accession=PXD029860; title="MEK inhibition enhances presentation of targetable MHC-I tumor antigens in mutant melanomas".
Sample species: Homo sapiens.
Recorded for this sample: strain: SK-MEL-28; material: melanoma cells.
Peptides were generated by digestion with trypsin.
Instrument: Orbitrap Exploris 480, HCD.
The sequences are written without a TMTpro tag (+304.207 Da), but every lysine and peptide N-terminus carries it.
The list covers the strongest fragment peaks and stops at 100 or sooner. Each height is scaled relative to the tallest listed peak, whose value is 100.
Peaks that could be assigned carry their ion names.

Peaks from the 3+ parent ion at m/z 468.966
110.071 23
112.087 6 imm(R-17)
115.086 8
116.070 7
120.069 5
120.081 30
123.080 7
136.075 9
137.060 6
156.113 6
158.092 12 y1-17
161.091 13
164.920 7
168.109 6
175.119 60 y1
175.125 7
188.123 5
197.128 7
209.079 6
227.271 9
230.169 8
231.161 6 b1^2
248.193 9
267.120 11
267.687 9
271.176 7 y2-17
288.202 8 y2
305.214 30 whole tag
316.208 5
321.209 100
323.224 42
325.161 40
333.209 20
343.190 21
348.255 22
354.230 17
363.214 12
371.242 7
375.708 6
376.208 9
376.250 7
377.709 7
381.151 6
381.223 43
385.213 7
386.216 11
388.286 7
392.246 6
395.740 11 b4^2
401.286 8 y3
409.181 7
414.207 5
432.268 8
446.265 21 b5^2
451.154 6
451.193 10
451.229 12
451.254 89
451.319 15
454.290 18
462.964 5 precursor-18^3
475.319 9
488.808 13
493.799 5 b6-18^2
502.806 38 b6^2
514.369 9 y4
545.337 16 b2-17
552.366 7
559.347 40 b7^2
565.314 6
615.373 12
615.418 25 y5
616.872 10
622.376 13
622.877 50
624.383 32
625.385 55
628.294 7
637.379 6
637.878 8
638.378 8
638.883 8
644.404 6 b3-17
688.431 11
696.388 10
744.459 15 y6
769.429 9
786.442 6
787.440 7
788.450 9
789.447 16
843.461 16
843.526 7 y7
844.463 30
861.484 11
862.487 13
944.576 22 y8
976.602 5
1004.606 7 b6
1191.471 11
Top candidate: RTVETLLLR
Match confidence: 99%
Modifications: only the fixed ones | Molecular formula: C56[13C]7H114N16[15N]2O17 | Calculated monoisotopic mass: 1403.8785 Da | Share of listed intensity explained: 24% | Source protein: Complex I assembly factor ACAD9, mitochondrial (ACAD9, Q9H845) | Termini: one end was not made by the enzyme | Stretches of unproven order: none